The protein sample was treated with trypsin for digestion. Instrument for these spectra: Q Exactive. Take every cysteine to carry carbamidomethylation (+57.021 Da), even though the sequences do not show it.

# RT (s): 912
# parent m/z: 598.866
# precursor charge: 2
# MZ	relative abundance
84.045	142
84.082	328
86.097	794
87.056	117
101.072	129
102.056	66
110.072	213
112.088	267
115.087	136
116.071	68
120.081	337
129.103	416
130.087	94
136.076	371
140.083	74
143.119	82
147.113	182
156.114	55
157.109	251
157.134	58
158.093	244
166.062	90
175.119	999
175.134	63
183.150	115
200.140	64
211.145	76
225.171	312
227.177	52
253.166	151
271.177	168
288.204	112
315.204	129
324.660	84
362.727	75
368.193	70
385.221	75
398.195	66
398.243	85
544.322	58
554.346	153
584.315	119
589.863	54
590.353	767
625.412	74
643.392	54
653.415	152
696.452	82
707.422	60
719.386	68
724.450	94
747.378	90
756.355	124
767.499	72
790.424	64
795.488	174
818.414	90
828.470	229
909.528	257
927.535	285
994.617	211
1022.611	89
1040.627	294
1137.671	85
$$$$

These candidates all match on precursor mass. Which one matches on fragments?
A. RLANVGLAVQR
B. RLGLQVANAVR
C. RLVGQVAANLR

C = RLVGQVAANLR.

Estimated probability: 99%
Matched peaks: 84.045 [imm Q-NH3]; 86.097 [imm L/I]; 87.056 [imm N]; 101.072 [imm Q]; 112.088 [imm R-NH3]; 157.109 [y1-H2O]; 158.093 [y1-NH3]; 175.119 [y1]; 253.166 [b2-NH3]; 271.177 [y2-NH3]; 288.204 [y2]; 362.727 [b7^2]; 385.221 [y3-NH3]; 398.243 [b8^2]; 544.322 [y5]; 554.346 [b5]; 589.863 [precursor-H2O^2]; 590.353 [precursor-NH3^2]; 625.412 [a6]; 643.392 [y6]; 653.415 [b6]; 696.452 [a7]; 707.422 [b7-NH3]; 724.450 [b7]; 795.488 [b8]; 828.470 [y8]; 909.528 [b9]; 927.535 [y9]; 994.617 [a10]; 1022.611 [b10]; 1040.627 [y10]